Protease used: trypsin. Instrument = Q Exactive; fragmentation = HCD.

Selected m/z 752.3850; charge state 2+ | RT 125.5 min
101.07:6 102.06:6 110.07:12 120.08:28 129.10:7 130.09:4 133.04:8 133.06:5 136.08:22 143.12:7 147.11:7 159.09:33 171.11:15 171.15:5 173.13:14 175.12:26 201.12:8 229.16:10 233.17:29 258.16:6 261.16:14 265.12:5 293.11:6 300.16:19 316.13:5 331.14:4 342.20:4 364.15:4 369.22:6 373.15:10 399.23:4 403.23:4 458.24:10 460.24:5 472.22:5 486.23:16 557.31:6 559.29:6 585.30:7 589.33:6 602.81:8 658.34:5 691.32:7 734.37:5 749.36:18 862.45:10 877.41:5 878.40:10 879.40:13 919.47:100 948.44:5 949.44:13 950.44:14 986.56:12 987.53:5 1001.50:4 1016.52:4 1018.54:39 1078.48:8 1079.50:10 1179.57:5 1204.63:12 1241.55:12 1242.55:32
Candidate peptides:
1. LGEWVGLC(cam)K(cm)IDR, probability 0.75
2. something unlisted, probability 0.25
Observed mass: 1502.755 Da
Ions assigned: 175.12 y1+, 403.23 y3+, 589.33 y4+, 749.36 y5+, 862.45 y6+, 919.47 y7+, 460.24 y7++, 1018.54 y8+, 1204.63 y9+, 602.81 y9++, 171.11 b2+, 300.16 b3+, 486.23 b4+, 585.30 b5+, 1001.50 y8-NH3+, 143.12 a2+, 458.24 a4+, 557.31 a5+, 316.13 int(EW), 331.14 int(GLC(cam)), 373.15 int(GEW), 472.22 int(GEWV), 102.06 imm E, 133.04 imm C(cam), 159.09 imm W